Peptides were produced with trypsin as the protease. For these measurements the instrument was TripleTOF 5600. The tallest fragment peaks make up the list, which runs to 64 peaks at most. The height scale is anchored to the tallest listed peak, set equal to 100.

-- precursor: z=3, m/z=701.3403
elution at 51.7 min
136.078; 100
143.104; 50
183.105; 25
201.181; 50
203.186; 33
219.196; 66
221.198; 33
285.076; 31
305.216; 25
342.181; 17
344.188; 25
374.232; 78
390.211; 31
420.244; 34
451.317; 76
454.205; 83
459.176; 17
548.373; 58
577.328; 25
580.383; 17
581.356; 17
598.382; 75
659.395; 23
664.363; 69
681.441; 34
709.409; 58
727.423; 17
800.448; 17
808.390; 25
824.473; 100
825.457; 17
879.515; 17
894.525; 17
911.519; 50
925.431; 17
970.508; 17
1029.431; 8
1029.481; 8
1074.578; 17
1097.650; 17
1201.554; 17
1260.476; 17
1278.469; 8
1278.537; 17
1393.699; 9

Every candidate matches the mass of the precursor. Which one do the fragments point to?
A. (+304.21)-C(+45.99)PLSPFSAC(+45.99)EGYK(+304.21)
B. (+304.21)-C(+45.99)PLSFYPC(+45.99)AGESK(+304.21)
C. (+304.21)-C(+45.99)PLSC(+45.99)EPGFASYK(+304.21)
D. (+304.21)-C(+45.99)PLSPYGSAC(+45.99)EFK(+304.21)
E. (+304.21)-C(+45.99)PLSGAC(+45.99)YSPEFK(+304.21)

E, sequence (+304.21)-C(+45.99)PLSGAC(+45.99)YSPEFK(+304.21). Matched b and y ions stand at 3 for A, 2 for B, 3 for C, 4 for D and 9 for E.

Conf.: 0.99
Matched peaks:
- 136.078: imm(Y)
- 451.317: y1
- 454.205: b1
- 581.356: y2-17
- 598.382: y2
- 709.409: y3-18
- 727.423: y3
- 808.390: b5
- 824.473: y4
- 911.519: y5
- 1074.578: y6
- 1278.537: b9